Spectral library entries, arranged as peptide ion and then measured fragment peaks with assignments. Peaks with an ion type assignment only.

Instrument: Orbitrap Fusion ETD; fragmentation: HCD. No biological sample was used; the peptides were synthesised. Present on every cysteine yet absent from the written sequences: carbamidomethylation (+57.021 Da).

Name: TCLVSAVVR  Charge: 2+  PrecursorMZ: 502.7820
<peaks>
175.119/69 y1
234.091/140 a2
244.074/17 b2-H2O
246.127/66 internal CL-CO
257.160/22 y2-NH3
258.144/17 internal VSA
262.085/630 b2
274.121/52 internal CL
274.188/28 y2
356.228/12 y3-NH3
357.160/14 b3-H2O
357.215/16 internal VSAV
373.191/23 internal CLV
373.256/39 y3
375.170/241 b3
443.253/25 y8-H2O++
444.293/90 y4
446.243/20 a4
452.256/46 y8++
474.233/20 b4
493.771/25 p-H2O++
531.325/652 y5
612.379/11 y6-H2O
630.393/758 y6
725.464/12 y7-H2O
726.450/14 y7-NH3
743.477/999 y7
903.509/41 y8
</peaks>
Est. probability: 99%

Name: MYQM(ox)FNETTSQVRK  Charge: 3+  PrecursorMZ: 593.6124
<peaks>
101.071/113 imm Q
104.053/275 imm M
120.081/55 imm F
129.102/61 y1-H2O
136.076/172 imm Y
147.113/49 y1
262.120/39 internal FN
267.116/999 a2
276.101/55 internal QM(ox)
292.129/122 internal YQ
295.110/213 b2
303.214/59 y2
309.189/55 y5++
359.713/61 y6++
402.285/71 y3
410.238/72 y7++
423.168/104 b3
439.164/38 internal YQM(ox)
474.758/45 y8++
495.576/43 y12+++
530.341/73 y4
531.781/93 y9++
549.933/100 y13+++
570.203/70 b4
596.801/34 y10-NH3++
605.315/241 y10++
617.373/247 y5
646.834/139 y11-CH4SO++
669.820/65 y11-H2O++
678.832/405 y11++
710.861/153 y12-CH4SO++
718.421/336 y6
733.856/285 y12-H2O++
734.352/576 y12-NH3++
742.862/421 y12++
792.393/153 y13-CH4SO++
815.887/36 y13-NH3++
819.469/237 y7
824.394/296 y13++
948.507/86 y8
1062.558/110 y9
1209.621/99 y10
</peaks>
Est. probability: 99%

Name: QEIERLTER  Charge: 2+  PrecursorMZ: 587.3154
<peaks>
112.087/19 imm R-NH3
158.092/20 y1-NH3
175.119/196 y1
230.113/22 a2
240.097/20 b2-H2O
258.109/33 b2
337.700/79 y5++
354.168/20 b3-NH3
405.208/29 y3
458.764/134 y7++
518.292/47 y4
578.310/844 p-H2O++
578.805/999 p-NH3++
639.309/14 b5-NH3
656.337/15 b5
657.364/35 y5-NH3
752.396/15 b6-NH3
786.413/59 y6-NH3
853.443/16 b7-NH3
899.497/43 y7-NH3
971.515/25 a8
981.505/17 b8-H2O
982.484/19 b8-NH3
999.509/108 b8
</peaks>
Est. probability: 99%

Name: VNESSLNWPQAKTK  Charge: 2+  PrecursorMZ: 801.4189
<peaks>
129.102/609 y1-H2O
130.086/96 y1-NH3
147.113/227 y1
214.118/348 b2
244.093/175 internal NE
248.161/131 y2
425.251/144 internal PQAK
499.211/129 b5-H2O
672.402/999 y6
694.861/184 y12++
751.880/160 y13++
858.489/402 y7
972.526/457 y8
1172.637/191 y10
1259.672/152 y11
</peaks>
Est. probability: 99%

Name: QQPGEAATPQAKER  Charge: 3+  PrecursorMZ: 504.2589
<peaks>
101.071/59 a1
155.081/78 internal PG
173.092/23 internal AT
175.119/65 y1
226.118/46 internal QP
229.130/31 a2
239.114/183 b2-H2O
240.098/259 b2-NH3
257.124/213 b2
258.104/29 internal GEA
284.124/190 internal PGE
304.163/32 y2
355.161/136 internal PGEA
364.706/460 y6++
398.202/41 internal ATPQ
415.230/108 y7++
418.886/639 y12+++
426.197/76 internal PGEAA
432.258/44 y3
441.745/27 y8-H2O++
450.749/41 y8++
477.262/30 y9-H2O++
486.267/177 y9++
498.256/292 p-H2O+++
522.231/40 b5-H2O
527.245/74 internal PGEAAT
541.783/31 y10-H2O++
550.789/66 y10++
570.295/53 y11-H2O++
579.299/214 y11++
593.269/90 b6-H2O
594.265/28 b6-H2O iso1
614.323/23 y5-NH3
618.819/179 y12-H2O++
627.825/999 y12++
631.352/78 y5
664.305/132 b7-H2O
683.337/26 y13-NH3++
711.377/23 y6-NH3
728.405/744 y6
765.355/52 b8-H2O
829.452/170 y7
900.489/123 y8
971.530/73 y9
1100.570/24 y10
1157.589/53 y11
</peaks>
Est. probability: 99%